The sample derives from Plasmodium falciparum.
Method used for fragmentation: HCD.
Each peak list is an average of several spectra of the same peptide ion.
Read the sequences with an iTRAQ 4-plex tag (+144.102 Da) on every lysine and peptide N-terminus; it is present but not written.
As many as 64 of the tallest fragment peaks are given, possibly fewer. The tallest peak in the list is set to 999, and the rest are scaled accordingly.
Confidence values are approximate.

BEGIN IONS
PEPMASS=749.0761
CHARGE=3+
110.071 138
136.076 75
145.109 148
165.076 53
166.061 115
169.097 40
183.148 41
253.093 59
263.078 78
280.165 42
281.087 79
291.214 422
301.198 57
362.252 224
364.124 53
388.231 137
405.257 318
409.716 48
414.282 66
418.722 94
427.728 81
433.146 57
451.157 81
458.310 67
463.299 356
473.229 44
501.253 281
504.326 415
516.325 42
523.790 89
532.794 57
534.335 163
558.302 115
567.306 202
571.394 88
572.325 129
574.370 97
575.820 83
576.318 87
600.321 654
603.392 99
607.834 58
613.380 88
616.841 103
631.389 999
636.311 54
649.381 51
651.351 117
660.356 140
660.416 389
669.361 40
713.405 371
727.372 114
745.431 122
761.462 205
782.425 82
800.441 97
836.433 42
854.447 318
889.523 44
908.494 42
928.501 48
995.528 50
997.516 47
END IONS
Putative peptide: NQNVLSQSLNNQTGVVNK (high)
Modified residues: only the fixed ones
Molecular formula: C88[13C]6H161N29[15N]2O32
Calculated mass: 2244.2066 Da
Explained intensity: 42%
Residues whose order the peaks leave open: N1-N3, S8-N11
Interpreted peaks: 145.11 is cleaved tag, 291.21 is y1, 388.23 is y2-NH3, 405.26 is y2, 501.25 is b3, 504.33 is y3, 572.33 is a4, 600.32 is b4, 603.39 is y4, 660.42 is y5, 713.41 is b5, 761.46 is y6, 782.43 is b6-H2O, 800.44 is b6, 889.52 is y7, 928.50 is b7, 997.52 is b8-H2O